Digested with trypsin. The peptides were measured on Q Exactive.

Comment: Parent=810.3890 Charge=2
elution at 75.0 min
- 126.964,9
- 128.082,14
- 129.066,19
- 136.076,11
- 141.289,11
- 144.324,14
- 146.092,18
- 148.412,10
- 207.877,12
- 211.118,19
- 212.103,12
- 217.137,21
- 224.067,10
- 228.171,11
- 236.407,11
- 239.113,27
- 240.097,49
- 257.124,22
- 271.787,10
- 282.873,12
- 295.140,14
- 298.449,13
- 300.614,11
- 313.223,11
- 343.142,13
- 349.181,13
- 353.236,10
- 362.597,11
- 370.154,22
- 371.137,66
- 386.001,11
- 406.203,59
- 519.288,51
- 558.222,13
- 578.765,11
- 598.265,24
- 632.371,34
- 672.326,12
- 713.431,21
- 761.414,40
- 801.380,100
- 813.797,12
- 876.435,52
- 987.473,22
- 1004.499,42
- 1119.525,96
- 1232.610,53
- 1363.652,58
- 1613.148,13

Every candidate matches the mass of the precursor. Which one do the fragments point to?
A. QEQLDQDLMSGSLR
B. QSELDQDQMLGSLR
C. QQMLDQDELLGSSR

Which one? C, QQMLDQDELLGSSR.

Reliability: 0.99
Interpreted peaks: [(801.38, "prec-H2O++"), (1119.53, "y(10)"), (371.14, "b(3)-NH3"), (406.20, "y(4)"), (1363.65, "y(12)"), (1232.61, "y(11)"), (876.44, "y(8)"), (519.29, "y(5)"), (240.10, "b(2)-NH3"), (1004.50, "y(9)"), (761.41, "y(7)"), (632.37, "y(6)"), (239.11, "b(2)-H2O"), (598.27, "b(5)-H2O"), (257.12, "b(2)"), (987.47, "y(9)-NH3"), (370.15, "b(3)-H2O"), (349.18, "y(3)")]